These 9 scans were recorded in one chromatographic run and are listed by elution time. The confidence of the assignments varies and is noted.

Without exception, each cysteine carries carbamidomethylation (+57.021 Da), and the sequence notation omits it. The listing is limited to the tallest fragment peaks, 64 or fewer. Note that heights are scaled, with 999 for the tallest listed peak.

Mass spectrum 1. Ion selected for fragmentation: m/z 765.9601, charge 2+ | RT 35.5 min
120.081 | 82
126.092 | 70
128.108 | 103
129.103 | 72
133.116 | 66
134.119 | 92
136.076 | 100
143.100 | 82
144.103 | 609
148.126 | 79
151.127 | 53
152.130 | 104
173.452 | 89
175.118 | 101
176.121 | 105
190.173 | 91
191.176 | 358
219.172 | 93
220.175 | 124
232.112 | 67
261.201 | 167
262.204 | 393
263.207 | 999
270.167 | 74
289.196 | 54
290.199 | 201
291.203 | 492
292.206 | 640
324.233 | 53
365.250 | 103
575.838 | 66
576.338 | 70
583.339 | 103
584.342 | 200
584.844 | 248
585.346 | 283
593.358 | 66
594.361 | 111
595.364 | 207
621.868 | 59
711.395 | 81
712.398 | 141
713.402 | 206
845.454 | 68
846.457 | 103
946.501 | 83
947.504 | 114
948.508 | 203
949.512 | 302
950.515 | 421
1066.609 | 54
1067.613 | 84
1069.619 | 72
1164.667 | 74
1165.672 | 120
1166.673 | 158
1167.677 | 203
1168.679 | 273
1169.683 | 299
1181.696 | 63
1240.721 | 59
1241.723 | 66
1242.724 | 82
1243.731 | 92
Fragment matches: nothing assigned
Assignment: unknown

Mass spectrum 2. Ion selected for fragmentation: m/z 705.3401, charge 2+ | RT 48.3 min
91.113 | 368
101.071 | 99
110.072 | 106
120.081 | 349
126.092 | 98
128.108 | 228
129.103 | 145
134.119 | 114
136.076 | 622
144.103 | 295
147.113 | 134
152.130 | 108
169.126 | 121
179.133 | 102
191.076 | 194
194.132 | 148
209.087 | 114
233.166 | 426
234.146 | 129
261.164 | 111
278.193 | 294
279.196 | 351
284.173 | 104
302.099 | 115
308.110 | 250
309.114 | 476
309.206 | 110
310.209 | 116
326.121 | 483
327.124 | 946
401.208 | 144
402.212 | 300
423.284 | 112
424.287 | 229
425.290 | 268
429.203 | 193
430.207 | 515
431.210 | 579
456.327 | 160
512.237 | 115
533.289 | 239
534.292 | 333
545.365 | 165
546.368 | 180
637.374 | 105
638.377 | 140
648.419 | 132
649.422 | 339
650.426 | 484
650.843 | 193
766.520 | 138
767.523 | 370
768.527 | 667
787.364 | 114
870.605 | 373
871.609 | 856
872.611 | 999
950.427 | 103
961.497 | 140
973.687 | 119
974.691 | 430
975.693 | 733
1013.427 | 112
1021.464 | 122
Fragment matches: y1+ (147.113), y2+ (234.146), y4+ (512.237), y6+ (787.364), y7+ (950.427), y8+ (1021.464), b2+ (261.164), y1-H2O+ (129.103), a2+ (233.166), Q immonium (101.071), F immonium (120.081), Y immonium (136.076)
Assignment: FIQAYFQYDSK
Estimated probability: 90%
PTMs: none
Formula: C68H92N14O19
Theoretical neutral mass: 1408.6663 Da

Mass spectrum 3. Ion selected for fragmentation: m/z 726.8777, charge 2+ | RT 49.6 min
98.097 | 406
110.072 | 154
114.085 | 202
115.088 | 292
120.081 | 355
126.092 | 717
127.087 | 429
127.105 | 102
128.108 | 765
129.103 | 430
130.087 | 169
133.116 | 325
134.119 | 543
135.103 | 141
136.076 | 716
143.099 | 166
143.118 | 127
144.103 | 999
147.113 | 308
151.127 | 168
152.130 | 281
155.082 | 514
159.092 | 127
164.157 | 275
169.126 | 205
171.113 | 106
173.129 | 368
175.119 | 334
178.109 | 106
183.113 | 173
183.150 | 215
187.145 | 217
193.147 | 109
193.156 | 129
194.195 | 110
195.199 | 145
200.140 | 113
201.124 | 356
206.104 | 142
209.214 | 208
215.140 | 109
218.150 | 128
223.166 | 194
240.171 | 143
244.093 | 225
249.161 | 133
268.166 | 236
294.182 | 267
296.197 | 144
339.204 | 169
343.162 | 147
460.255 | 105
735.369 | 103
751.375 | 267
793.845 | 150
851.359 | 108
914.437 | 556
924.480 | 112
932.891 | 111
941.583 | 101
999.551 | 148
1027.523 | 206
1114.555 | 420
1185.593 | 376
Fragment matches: nothing assigned
Assignment: unknown

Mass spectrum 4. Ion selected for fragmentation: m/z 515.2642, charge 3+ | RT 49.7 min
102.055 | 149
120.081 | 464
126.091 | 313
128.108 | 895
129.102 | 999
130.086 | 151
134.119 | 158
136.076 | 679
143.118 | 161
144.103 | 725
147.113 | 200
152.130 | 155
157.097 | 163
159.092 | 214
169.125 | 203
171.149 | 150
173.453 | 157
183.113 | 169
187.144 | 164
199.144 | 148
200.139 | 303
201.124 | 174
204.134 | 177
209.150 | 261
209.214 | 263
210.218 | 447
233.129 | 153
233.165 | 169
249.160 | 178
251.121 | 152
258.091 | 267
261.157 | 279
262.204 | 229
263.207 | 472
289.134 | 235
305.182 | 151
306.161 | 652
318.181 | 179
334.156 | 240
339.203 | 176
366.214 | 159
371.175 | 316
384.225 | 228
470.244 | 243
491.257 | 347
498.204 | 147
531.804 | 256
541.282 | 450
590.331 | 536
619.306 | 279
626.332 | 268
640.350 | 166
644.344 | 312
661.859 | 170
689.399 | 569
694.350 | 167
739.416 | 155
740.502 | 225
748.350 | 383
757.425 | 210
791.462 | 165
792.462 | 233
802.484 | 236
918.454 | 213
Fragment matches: y1+ (147.113), y2+ (204.134), y3+ (305.182), y6+ (619.306), y7+ (748.350), y9+ (918.454), y13++ (694.350), b2+ (157.097), b6+ (626.332), y1-NH3+ (130.086), a2+ (129.102), E immonium (102.055)
Assignment: GVPCLVAVEQDATGK
Estimated probability: 99%
PTMs: only the fixed ones
Formula: C65H110N18O23S
Theoretical neutral mass: 1542.7712 Da

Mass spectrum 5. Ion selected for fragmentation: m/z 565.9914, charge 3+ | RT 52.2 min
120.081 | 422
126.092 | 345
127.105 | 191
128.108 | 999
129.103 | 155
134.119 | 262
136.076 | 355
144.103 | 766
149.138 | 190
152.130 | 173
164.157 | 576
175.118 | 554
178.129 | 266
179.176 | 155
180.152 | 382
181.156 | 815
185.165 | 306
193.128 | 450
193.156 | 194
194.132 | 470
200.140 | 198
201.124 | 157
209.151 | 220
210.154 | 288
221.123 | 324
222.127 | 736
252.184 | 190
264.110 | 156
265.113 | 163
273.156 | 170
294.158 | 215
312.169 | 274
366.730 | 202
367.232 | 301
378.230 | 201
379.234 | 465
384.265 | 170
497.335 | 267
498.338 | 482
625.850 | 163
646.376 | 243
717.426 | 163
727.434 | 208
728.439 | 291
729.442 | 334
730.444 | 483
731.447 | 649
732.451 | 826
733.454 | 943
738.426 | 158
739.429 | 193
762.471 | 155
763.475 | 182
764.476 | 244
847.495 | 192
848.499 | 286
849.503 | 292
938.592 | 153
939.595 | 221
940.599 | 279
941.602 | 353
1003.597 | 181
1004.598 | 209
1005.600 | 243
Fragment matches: nothing assigned
Assignment: unassigned

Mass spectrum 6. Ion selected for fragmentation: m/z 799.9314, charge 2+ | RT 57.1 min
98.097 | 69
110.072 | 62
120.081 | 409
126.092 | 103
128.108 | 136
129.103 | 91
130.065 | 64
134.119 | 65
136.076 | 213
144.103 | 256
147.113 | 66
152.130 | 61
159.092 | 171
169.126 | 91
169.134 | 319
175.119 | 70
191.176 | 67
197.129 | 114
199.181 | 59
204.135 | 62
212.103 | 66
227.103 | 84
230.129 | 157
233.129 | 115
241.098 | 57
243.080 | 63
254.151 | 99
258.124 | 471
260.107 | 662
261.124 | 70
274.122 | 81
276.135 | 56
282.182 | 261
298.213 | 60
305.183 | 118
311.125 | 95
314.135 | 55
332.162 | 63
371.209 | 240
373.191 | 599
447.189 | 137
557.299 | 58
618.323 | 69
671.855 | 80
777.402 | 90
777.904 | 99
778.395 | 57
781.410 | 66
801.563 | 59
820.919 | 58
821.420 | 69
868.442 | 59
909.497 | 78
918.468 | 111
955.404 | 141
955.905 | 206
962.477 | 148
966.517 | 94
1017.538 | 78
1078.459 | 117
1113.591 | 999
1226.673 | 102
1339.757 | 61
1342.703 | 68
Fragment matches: y1+ (175.119), y10+ (1113.591), y10++ (557.299), y11+ (1226.673), b2+ (274.122), b3+ (373.191), internal-LAI (298.213)
Assignment: LCVIPTNEELAIAR
Estimated probability: 40%
Not ruled out: anything else, probability 60%

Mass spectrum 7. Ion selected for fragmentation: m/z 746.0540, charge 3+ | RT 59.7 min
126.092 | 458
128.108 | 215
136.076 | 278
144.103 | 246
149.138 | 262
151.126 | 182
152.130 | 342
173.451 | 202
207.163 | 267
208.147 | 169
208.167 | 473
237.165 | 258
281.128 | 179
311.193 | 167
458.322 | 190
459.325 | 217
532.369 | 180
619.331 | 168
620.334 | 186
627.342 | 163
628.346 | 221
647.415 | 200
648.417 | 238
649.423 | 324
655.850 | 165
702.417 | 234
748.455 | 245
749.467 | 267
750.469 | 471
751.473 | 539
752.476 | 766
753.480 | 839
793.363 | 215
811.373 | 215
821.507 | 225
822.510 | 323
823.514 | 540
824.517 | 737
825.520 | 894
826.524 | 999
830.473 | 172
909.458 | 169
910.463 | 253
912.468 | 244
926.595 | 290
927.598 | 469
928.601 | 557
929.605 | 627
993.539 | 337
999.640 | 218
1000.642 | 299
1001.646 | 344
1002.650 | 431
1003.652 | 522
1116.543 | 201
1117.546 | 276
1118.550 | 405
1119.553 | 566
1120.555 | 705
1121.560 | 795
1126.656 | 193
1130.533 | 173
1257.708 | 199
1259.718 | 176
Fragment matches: y7+ (702.417), y8+ (830.473), y9+ (993.539), b10+ (1130.533), Y immonium (136.076)
Assignment: KTLDEASQQEIYQAVANTVK
Estimated probability: 60%
Not ruled out: anything else, probability 40%

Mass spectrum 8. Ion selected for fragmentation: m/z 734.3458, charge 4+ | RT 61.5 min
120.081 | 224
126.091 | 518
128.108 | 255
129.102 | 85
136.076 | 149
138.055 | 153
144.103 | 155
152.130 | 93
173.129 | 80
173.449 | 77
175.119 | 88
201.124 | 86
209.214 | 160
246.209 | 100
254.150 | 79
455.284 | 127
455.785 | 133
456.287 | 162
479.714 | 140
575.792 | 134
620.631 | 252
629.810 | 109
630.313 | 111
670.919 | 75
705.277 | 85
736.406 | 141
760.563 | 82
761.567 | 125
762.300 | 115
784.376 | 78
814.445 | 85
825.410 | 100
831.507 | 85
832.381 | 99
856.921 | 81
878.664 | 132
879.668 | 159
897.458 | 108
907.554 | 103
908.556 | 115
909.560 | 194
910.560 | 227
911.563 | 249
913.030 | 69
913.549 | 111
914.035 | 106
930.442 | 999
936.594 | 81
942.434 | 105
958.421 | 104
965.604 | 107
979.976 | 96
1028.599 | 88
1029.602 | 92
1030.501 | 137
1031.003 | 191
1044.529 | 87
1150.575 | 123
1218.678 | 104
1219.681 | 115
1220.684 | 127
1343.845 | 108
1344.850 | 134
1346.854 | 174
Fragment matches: y14++ (832.381), y16++ (930.442), y16+++ (620.631), y17++ (979.976), y18++ (1030.501), b6+ (705.277), b7+ (762.300), y1-H2O+ (129.102), b9-H2O+ (958.421), Y immonium (136.076), y18++ isotope (1031.003)
Assignment: AM(ox)DEELGITVPVALHLDHGTYEGCYK
Estimated probability: 60%
Not ruled out: anything else, probability 40%

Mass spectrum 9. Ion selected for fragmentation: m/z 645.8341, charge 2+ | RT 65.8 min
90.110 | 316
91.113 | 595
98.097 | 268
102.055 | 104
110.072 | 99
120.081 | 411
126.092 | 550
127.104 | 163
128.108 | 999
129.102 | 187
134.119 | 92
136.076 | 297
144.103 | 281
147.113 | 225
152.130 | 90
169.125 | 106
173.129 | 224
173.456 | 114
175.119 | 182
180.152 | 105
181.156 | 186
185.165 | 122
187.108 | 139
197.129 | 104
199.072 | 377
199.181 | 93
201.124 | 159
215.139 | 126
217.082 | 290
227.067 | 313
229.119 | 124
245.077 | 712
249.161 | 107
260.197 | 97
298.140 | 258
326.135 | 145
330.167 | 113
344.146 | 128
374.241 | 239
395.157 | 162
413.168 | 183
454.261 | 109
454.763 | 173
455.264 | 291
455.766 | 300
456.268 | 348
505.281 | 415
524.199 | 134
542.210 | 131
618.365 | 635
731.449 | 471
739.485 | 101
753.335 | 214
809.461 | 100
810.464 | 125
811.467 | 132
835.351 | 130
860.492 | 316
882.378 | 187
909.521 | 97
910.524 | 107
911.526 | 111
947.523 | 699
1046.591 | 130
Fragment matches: y1+ (147.113), y2+ (260.197), y3+ (374.241), y4+ (505.281), y5+ (618.365), y6+ (731.449), y7+ (860.492), y8+ (947.523), y9+ (1046.591), b2+ (245.077), b3+ (344.146), y1-H2O+ (129.102), b2-H2O+ (227.067), b3-H2O+ (326.135), b4-H2O+ (413.168), b5-H2O+ (542.210), a1+ (102.055), a2+ (217.082), internal-SEI (330.167)
Assignment: EDVSEIIMNIK
Estimated probability: 99%
PTMs: none
Formula: C55H95N13O20S
Theoretical neutral mass: 1289.6537 Da

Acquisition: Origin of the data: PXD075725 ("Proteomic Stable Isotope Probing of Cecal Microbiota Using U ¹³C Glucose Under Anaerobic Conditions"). Sample conditions: organism: mouse cecal microbiota; treatment: 100% U-13C glucose labelling; medium: deoxygenated M9 medium with 0.3 g/L sodium thioglycolate; setting: anaerobic incubation. Digestion enzyme: trypsin. Peptides were fragmented with HCD and the spectra were recorded on Orbitrap Fusion Lumos.